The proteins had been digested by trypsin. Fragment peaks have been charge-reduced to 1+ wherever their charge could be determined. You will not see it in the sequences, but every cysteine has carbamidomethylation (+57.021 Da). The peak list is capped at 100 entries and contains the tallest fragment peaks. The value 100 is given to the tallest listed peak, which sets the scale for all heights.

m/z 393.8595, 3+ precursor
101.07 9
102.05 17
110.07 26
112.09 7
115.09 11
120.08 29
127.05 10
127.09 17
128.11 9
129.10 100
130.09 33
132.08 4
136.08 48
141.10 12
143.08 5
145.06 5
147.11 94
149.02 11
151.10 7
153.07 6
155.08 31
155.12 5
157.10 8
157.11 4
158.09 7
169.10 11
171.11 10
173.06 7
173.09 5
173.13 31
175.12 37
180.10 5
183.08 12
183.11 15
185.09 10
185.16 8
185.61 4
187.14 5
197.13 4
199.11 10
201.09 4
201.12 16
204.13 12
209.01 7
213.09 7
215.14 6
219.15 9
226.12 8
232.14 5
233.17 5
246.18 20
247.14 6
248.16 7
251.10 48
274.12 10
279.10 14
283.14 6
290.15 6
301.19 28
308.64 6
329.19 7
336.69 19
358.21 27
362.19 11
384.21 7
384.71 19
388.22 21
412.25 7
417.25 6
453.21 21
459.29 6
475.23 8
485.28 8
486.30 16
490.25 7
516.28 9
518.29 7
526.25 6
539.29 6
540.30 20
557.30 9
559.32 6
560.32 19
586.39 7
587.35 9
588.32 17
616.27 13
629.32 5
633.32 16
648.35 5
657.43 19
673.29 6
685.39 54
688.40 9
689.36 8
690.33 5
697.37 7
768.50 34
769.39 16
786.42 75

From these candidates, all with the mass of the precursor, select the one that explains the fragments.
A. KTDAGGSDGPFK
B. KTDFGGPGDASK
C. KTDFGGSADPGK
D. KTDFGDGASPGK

Which one? D, KTDFGDGASPGK.

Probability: 99%
Fragment assignments:
y1 +K: 147.11
y2 +G: 204.13
y3 +P: 301.19
y3^2+: 151.10
y4 +S: 388.22
y6 +GA: 516.28
b3^2+ +KTD: 173.09
y1-18: 129.10
y1-17: 130.09
y4-18^2+: 185.61
imm F: 120.08